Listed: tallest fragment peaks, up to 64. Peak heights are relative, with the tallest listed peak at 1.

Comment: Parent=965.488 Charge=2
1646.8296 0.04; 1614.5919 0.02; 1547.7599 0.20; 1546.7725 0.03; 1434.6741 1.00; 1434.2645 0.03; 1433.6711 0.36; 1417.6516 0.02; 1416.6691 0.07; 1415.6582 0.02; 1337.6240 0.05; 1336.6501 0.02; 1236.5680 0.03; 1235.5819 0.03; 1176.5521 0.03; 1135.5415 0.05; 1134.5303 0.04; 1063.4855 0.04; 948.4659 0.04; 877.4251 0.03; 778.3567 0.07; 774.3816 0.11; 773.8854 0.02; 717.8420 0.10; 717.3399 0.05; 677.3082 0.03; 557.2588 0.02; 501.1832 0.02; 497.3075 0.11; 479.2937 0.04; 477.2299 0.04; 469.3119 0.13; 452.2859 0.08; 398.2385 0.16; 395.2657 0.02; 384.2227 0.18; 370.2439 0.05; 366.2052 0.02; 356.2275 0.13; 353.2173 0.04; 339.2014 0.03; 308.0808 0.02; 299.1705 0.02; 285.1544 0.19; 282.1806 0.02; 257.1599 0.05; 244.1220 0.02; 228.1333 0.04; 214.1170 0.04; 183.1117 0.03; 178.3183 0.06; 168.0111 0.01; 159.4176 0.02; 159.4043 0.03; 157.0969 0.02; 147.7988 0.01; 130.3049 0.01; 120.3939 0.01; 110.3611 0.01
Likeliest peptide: GVGAVLPTTADAVTAETNDK
Confidence: 0.99
PTMs: none; Share of listed intensity explained: 43%; Bonds covered: 13 of 19; Observed mass: 1928.961 Da; Order not fixed by the main ion series: G1-V2, P7-T8, A15-E16, T17-K20
Fragment matches:
1646.8296 0.04 (none); 1614.5919 0.02 (none); 1547.7599 0.20 (none); 1546.7725 0.03 (y15); 1434.6741 1.00 (none); 1434.2645 0.03 (none); 1433.6711 0.36 (y14); 1417.6516 0.02 (none); 1416.6691 0.07 (none); 1415.6582 0.02 (y14-H2O); 1337.6240 0.05 (none); 1336.6501 0.02 (none); 1236.5680 0.03 (none); 1235.5819 0.03 (y12); 1176.5521 0.03 (none); 1135.5415 0.05 (y11 M+1); 1134.5303 0.04 (y11); 1063.4855 0.04 (y10); 948.4659 0.04 (y9); 877.4251 0.03 (y8); 778.3567 0.07 (y7); 774.3816 0.11 (none); 773.8854 0.02 (y15++); 717.8420 0.10 (none); 717.3399 0.05 (y14++); 677.3082 0.03 (y6); 557.2588 0.02 (int(PTTADA)); 501.1832 0.02 (none); 497.3075 0.11 (b6); 479.2937 0.04 (b6-H2O); 477.2299 0.04 (y4); 469.3119 0.13 (a6); 452.2859 0.08 (none); 398.2385 0.16 (none); 395.2657 0.02 (none); 384.2227 0.18 (b5); 370.2439 0.05 (none); 366.2052 0.02 (none); 356.2275 0.13 (a5); 353.2173 0.04 (none); 339.2014 0.03 (none); 308.0808 0.02 (none); 299.1705 0.02 (none); 285.1544 0.19 (b4); 282.1806 0.02 (none); 257.1599 0.05 (a4); 244.1220 0.02 (none); 228.1333 0.04 (int(VGA)); 214.1170 0.04 (b3); 183.1117 0.03 (none); 178.3183 0.06 (none); 168.0111 0.01 (none); 159.4176 0.02 (none); 159.4043 0.03 (none); 157.0969 0.02 (b2); 147.7988 0.01 (none); 130.3049 0.01 (none); 120.3939 0.01 (none); 110.3611 0.01 (none)

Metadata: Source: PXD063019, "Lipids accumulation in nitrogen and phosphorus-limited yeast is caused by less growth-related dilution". The study covers Yarrowia lipolytica and Rhodotorula toruloides. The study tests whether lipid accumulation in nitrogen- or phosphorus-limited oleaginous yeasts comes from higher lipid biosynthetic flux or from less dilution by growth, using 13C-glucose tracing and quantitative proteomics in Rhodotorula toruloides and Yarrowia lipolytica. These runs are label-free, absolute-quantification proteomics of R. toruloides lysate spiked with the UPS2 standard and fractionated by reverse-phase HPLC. Experimental condition: strain: IFO0880; material: cells; method: label-free data-dependent acquisition, Orbitrap Fusion Lumos. Proteins were cut into peptides with trypsin. Fragmented using HCD.